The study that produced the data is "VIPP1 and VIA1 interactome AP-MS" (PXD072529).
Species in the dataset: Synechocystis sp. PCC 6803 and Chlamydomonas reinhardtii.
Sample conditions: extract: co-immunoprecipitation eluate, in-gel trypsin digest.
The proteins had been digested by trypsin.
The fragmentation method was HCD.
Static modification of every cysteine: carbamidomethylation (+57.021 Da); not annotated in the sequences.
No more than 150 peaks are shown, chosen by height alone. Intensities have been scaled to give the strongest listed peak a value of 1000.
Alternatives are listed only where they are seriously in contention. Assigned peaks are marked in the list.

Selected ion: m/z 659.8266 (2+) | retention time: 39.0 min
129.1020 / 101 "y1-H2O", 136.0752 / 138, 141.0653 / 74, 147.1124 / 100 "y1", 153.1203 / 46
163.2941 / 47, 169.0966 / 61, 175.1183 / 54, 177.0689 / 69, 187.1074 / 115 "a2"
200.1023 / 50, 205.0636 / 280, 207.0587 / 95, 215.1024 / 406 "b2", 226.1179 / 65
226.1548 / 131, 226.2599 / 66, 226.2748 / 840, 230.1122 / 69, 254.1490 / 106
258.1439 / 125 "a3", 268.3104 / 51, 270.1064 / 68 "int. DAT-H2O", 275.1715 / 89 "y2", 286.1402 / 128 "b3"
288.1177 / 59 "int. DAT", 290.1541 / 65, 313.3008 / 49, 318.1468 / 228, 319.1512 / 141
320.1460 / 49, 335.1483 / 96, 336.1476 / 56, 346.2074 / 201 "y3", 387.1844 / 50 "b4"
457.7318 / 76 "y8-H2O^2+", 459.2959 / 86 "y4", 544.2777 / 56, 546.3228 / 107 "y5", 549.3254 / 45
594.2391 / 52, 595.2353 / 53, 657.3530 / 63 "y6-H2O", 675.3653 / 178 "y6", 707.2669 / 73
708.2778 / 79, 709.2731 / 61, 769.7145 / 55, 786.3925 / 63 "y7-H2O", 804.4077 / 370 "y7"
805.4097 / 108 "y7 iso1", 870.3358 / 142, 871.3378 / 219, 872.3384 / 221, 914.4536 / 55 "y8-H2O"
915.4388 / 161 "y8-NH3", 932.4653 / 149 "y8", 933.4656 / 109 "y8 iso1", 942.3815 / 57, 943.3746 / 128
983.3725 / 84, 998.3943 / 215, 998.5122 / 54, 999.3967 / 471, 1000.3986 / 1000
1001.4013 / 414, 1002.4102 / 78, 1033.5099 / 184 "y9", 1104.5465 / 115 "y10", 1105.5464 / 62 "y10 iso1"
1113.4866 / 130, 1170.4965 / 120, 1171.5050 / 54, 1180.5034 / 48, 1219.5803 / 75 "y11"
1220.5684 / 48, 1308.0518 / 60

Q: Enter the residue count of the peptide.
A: Its length is 12 residues.

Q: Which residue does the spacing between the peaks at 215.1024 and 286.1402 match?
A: Delta = 71.0378; match: alanine (A) (residue mass 71.0371).

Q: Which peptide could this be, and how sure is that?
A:
#1 VDATQEESLAQK: 99%

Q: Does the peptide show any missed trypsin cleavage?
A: No.

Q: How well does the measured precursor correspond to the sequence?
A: Theoretical m/z = 659.8279, thus error = -2.0 ppm.

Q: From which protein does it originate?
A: Protein disulfide-isomerase (PDI, O48949, Chlamydomonas reinhardtii), residues 107 to 118.

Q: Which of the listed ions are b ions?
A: b2, b3 and b4.